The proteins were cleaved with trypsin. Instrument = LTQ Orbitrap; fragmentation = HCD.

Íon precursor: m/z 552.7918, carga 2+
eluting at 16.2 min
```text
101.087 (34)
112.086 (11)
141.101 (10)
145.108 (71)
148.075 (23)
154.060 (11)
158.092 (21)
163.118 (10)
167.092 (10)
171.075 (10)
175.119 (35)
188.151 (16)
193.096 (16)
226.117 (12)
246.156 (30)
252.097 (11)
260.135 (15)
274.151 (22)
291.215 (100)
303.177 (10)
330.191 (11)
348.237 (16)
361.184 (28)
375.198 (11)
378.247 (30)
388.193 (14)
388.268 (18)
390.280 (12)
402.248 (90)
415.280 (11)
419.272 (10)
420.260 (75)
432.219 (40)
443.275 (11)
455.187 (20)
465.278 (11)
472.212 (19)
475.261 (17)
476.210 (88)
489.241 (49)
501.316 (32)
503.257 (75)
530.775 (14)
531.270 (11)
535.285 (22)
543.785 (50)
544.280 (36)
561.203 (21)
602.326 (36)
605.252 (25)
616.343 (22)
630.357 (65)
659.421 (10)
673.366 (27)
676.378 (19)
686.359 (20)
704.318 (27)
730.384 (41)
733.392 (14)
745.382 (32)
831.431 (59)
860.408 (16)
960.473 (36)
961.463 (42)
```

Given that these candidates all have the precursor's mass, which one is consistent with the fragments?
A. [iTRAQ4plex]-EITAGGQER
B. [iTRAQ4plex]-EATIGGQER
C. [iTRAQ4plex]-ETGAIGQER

Best fit: C
Totals of matched b and y ions: 7 for A, 7 for B and 11 for C.

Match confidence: 99%
Marked peaks:
* 112.086 = imm. R-NH3
* 145.108 = tag ion
* 158.092 = y1-NH3
* 175.119 = y1
* 246.156 = a1
* 274.151 = b1
* 375.198 = b2
* 432.219 = b3
* 472.212 = y4-NH3
* 475.261 = a4
* 489.241 = y4
* 503.257 = b4
* 543.785 = precursor-H2O(2+)
* 544.280 = precursor-NH3(2+)
* 602.326 = y5
* 616.343 = b5
* 673.366 = b6
* 730.384 = y7
* 831.431 = y8